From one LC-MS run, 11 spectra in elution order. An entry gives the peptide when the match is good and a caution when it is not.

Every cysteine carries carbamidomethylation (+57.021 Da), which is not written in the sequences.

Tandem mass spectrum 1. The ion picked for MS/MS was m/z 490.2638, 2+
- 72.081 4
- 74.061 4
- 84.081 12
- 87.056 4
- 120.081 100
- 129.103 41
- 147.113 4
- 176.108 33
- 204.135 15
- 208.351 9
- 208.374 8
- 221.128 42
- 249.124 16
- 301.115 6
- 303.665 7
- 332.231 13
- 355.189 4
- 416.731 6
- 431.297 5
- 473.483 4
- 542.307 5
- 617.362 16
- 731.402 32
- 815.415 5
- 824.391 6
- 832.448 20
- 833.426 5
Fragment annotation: 120.081: imm(F) | 221.128: a2 | 129.103: y1-H2O | 731.402: y7 | 832.448: y8 | 249.124: b2 | 617.362: y6 | 204.135: y2 | 332.231: y3 | 84.081: imm(K-NH3) | 301.115: internal-NGE | 416.731: y8 2+ | 833.426: b8 | 815.415: b8-H2O | 431.297: y4 | 87.056: imm(N) | 72.081: imm(V) | 147.113: y1 | 74.061: imm(T)
Potential peptides:
* FTNGEVKGK, 0.99

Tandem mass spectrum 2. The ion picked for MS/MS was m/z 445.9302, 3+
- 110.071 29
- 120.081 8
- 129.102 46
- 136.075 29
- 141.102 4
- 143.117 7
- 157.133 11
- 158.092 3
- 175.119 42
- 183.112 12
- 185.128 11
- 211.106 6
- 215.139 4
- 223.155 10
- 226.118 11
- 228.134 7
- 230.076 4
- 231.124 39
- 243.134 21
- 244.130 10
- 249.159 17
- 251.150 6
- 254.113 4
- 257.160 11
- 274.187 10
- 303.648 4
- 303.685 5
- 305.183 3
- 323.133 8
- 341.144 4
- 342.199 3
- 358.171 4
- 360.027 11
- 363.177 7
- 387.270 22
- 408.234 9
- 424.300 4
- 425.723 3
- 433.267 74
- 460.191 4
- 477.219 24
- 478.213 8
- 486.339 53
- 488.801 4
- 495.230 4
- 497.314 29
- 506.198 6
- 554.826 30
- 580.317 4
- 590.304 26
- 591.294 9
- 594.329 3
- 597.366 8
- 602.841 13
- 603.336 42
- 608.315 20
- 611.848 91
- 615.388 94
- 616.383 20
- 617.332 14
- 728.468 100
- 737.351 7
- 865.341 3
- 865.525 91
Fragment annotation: 728.468: y6 | 615.388: y5 | 865.525: y7 | 611.848: y10 2+ | 433.267: y7 2+ | 486.339: y4 | 175.119: y1 | 603.336: y10-NH3 2+ | 554.826: y9 2+ | 497.314: y8 2+ | 110.071: imm(H) | 590.304: b5-H2O | 387.270: y3 | 243.134: internal-IE | 608.315: b5 | 602.841: y10-H2O 2+ | 257.160: y2-NH3 | 274.187: y2 | 244.130: internal-DK | 223.155: internal-HI-CO | 408.234: y10 3+ | 591.294: b5-NH3 | 597.366: y5-H2O | 228.134: b2 | 251.150: internal-HI | 211.106: b2-NH3 | 230.076: internal-ND | 215.139: internal-IE-CO | 580.317: a5 | 488.801: y8-NH3 2+ | 358.171: internal-NDK | 495.230: internal-NDKH | 425.723: b7 2+ | 158.092: y1-NH3 | 342.199: internal-IEV
Potential peptides:
* INDKHIEVIVR, 0.99

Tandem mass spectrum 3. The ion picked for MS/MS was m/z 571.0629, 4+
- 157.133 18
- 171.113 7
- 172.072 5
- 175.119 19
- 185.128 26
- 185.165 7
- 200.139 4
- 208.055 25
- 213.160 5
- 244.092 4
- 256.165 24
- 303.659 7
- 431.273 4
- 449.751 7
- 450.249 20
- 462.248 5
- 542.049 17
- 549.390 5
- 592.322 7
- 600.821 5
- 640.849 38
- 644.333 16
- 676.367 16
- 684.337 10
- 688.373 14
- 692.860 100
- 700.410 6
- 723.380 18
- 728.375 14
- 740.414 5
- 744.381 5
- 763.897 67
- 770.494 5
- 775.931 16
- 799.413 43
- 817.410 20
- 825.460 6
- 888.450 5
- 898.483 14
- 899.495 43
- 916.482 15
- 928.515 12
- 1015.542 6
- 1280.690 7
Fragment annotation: 799.413: y6-H2O | 640.849: y11 2+ | 817.410: y6 | 175.119: y1 | 723.380: y20 3+ | 775.931: y14 2+ | 676.367: y12 2+ | 916.482: y7 | 688.373: y5 | 898.483: y7-H2O | 592.322: y10 2+ | 171.113: b2 | 1280.690: y11 | 825.460: y15 2+ | 1015.542: y8 | 740.414: y13 2+ | 431.273: y3
Potential peptides:
* LGNEAFVAKAPPAVVEQEQKR, 0.99

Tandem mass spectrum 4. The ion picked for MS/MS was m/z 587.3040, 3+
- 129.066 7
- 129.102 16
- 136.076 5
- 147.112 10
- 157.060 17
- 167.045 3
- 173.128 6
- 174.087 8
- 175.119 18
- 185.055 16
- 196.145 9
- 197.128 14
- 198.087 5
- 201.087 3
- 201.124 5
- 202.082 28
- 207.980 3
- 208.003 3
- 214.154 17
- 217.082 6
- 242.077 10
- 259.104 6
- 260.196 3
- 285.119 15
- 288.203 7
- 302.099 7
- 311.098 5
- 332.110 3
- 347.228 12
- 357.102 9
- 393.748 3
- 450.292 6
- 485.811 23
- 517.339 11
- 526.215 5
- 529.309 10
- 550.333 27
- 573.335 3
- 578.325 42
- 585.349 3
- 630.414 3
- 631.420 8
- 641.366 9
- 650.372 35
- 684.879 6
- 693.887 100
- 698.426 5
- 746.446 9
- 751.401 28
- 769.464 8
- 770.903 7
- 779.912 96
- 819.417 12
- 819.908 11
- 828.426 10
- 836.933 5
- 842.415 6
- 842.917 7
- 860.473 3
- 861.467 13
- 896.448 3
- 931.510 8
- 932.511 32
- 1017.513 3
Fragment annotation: 693.887: y13 2+ | 779.912: y15 2+ | 650.372: y12 2+ | 202.082: b2 | 751.401: y14 2+ | 550.333: y10 2+ | 485.811: y9 2+ | 175.119: y1 | 185.055: b2-NH3 | 242.077: b3-NH3 | 828.426: y16-NH3 2+ | 357.102: b4-NH3 | 641.366: y12-H2O 2+ | 174.087: a2 | 769.464: y7-NH3 | 770.903: y15-H2O 2+ | 259.104: b3 | 684.879: y13-H2O 2+ | 173.128: internal-SL-CO | 217.082: internal-SE | 450.292: y8 2+ | 698.426: y6-NH3 | 836.933: y16 2+ | 201.124: internal-SL | 201.087: internal-EA | 332.110: internal-DSE | 393.748: y7 2+ | 585.349: y5-NH3
Potential peptides:
* SNGDSEAEALALASLRR, 0.99
Looks chimeric with: QIADDLGISIK (2+, m/z 586.83): 147.112: y1 | 260.196: y2 | 347.228: y3 | 630.414: y6 | 860.473: y8 | 931.510: y9

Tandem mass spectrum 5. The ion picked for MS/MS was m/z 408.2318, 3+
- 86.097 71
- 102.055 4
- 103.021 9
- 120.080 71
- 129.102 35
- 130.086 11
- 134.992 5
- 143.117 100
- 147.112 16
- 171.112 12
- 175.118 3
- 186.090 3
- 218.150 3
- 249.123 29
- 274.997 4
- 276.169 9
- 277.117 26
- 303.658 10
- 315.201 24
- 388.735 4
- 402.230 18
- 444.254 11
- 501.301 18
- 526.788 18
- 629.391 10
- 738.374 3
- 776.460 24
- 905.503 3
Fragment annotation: 143.117: a2 | 120.080: imm(F) | 86.097: imm(L/I) | 129.102: y1-H2O | 249.123: internal-FE-CO | 277.117: internal-FE | 776.460: y7 | 315.201: y3 | 526.788: y9 2+ | 402.230: y4 | 501.301: y5 | 147.112: y1 | 171.112: b2 | 130.086: y1-NH3 | 444.254: y8-H2O 2+ | 629.391: y6 | 276.169: internal-FK | 102.055: imm(E) | 388.735: y7 2+ | 905.503: y8 | 218.150: y2
Potential peptides:
* GLFEFKVSPAK, 0.99

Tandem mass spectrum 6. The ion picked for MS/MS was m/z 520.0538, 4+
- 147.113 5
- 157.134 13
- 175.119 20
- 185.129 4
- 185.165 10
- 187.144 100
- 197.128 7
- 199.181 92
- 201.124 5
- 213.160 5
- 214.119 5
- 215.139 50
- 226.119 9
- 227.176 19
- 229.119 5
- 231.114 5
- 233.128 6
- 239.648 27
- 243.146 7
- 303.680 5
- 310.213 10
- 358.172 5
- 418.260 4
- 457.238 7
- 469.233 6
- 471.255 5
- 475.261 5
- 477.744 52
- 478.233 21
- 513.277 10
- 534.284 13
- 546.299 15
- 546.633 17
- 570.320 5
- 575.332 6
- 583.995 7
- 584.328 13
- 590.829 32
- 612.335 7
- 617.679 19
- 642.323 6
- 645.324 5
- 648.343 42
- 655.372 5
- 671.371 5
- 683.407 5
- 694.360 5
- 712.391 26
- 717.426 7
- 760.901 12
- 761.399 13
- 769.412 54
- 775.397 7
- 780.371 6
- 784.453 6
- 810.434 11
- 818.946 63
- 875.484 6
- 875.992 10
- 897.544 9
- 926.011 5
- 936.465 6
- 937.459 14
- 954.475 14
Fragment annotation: 187.144: internal-IT-CO | 199.181: a2 | 818.946: y13 2+ | 769.412: y12 2+ | 477.744: y7 2+ | 215.139: internal-IT | 648.343: y10 2+ | 590.829: y9 2+ | 239.648: y3 2+ | 712.391: y11 2+ | 175.119: y1 | 617.679: y15 3+ | 227.176: b2 | 546.633: y13 3+ M+1 | 546.299: y13 3+ | 954.475: y7 | 937.459: y7-NH3 | 534.284: y8 2+ | 584.328: y14 3+ M+1 | 761.399: y12-NH3 2+ M+1 | 760.901: y12-NH3 2+ | 810.434: y13-NH3 2+ | 185.165: internal-IV-CO | 875.992: y14 2+ M+1 | 513.277: y12 3+ | 310.213: b3-H2O | 897.544: b8 | 583.995: y14 3+ | 197.128: internal-IT-H2O | 243.146: internal-NK | 457.238: internal-VNKD | 875.484: y14 2+ | 936.465: y7-H2O | 780.371: internal-PYTDFR | 469.233: y7-NH3 2+ | 229.119: internal-DI | 683.407: b12-H2O 2+ | 475.261: y11 3+ | 655.372: y16 3+ | 213.160: internal-IV | 694.360: y5 | 471.255: internal-NKDI | 201.124: internal-DI-CO | 926.011: y15 2+ | 358.172: internal-NKD | 214.119: internal-VN
Potential peptides:
* IITIVNKDILPYTDFRR, 0.99

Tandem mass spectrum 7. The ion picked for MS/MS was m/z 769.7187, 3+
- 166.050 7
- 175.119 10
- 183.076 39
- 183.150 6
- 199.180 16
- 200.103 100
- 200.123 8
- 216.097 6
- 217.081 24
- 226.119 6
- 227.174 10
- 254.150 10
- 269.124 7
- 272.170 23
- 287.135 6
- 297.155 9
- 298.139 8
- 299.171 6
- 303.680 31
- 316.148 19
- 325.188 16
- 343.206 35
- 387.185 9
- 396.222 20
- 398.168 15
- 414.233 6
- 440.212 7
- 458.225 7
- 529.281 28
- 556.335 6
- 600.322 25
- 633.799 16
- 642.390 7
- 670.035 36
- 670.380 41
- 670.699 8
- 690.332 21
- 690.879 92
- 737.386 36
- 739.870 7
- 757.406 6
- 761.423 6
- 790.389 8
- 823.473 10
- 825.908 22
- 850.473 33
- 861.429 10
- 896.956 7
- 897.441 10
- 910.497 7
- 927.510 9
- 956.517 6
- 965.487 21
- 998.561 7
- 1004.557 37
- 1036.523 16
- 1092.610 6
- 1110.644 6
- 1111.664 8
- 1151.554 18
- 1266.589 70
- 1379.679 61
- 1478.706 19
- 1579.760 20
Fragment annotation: 200.103: b2 | 1266.589: y11 | 1379.679: y12 | 183.076: b2-NH3 | 737.386: y6 | 343.206: y3 | 850.473: y7 | 529.281: y4 | 600.322: y5 | 217.081: internal-SE | 272.170: y2 | 825.908: y15 2+ | 690.332: y12 2+ | 965.487: y8 | 1579.760: y14 | 1478.706: y13 | 316.148: internal-SEV | 1151.554: y10 | 1036.523: y9 | 633.799: y11 2+ | 398.168: b4-H2O | 861.429: y16 2+ | 175.119: y1 | 387.185: internal-SEVA | 298.139: internal-SEV-H2O | 790.389: y14 2+ | 269.124: b3-H2O | 896.956: y17 2+ | 739.870: y13 2+ | 287.135: b3 | 216.097: internal-QS
Potential peptides:
* AQSEVAAATVIDDADIHAWAPR, 0.99

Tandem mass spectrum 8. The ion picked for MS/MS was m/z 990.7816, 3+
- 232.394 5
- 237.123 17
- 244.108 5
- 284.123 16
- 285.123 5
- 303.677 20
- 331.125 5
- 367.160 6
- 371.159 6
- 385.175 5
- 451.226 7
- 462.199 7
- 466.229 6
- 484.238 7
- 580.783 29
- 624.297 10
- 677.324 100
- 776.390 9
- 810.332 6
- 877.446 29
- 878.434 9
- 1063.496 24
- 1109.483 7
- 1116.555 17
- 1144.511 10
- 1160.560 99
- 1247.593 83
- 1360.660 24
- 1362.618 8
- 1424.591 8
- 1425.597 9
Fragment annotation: 677.324: y5 | 1160.560: y10 | 1247.593: y11 | 580.783: y10 2+ | 877.446: y7 | 1360.660: y12 | 1063.496: y9 | 237.123: a2 | 284.123: internal-PGE | 624.297: y11 2+ | 776.390: y6 | 1425.597: b15 M+1 | 1424.591: b15 | 451.226: y3 | 484.238: internal-PGETV | 462.199: b4-H2O | 810.332: b8 | 331.125: internal-SQD | 244.108: internal-GW
Potential peptides:
* TYSQDGSASQGGDLGWISPGETVPEFER, 0.90

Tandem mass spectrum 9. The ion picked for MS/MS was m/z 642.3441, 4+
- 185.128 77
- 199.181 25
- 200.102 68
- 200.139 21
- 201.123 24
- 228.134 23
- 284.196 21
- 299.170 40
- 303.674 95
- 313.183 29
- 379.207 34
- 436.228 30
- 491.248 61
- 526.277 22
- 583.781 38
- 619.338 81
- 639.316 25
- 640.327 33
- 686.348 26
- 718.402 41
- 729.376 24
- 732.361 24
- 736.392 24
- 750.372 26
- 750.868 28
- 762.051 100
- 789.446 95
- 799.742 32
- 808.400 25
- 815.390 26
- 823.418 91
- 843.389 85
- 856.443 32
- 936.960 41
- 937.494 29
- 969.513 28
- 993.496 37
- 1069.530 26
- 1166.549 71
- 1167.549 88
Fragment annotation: 789.446: y8 | 1167.549: y11 M+1 | 619.338: y6 | 1166.549: y11 | 491.248: y5 | 718.402: y7 | 299.170: internal-AQV | 583.781: y11 2+ | 640.327: y12 2+ | 313.183: internal-IAQ | 750.868: y14 2+ M+1 | 750.372: y14 2+ | 201.123: y2-NH3 | 526.277: y10 2+ | 284.196: b3 | 200.139: y2-H2O
Potential peptides:
* VAIAQVLKDEGYIDDFAVKSEGAK, 0.90

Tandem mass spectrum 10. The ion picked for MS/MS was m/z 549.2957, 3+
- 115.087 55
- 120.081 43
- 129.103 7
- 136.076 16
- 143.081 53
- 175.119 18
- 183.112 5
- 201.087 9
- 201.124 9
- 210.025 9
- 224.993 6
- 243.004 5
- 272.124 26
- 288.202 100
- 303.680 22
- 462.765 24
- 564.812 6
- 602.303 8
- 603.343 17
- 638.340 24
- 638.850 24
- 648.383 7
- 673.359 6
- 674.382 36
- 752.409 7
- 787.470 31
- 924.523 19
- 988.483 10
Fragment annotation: 288.202: y2 | 115.087: a2 | 143.081: b2 | 120.081: imm(F) | 674.382: y6 | 787.470: y7 | 272.124: b3 | 462.765: y8 2+ | 638.340: y11 2+ | 924.523: y8 | 175.119: y1 | 603.343: y5 | 201.124: internal-SI | 201.087: internal-AE | 752.409: y13 2+ | 564.812: y10 2+ | 183.112: internal-SI-H2O
Potential peptides:
* AAEVFGFHLASIDLR, 0.99

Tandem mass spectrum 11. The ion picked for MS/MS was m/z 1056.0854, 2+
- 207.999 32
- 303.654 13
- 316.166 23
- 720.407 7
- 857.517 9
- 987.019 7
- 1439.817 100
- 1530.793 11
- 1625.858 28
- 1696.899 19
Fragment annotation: 1439.817: y15 | 1625.858: y17 | 316.166: b3 | 1696.899: y18 | 857.517: y9 | 720.407: y15 2+
Potential peptides:
* LAMVAGEPSGDLLAASLLGGLR, 0.60
* something else, 0.40

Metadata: The specimen is from Burkholderia sp. H5.7(2011). Sample details: strain: SRS-46; genome: SAMN08567954; material: cells; treatment: uranyl nitrate; dose: 1000 µM uranium; time: 1 day; medium: 4 M medium with 0.04% yeast extract. Protein cleavage by trypsin. Mass spectrometer: Q Exactive.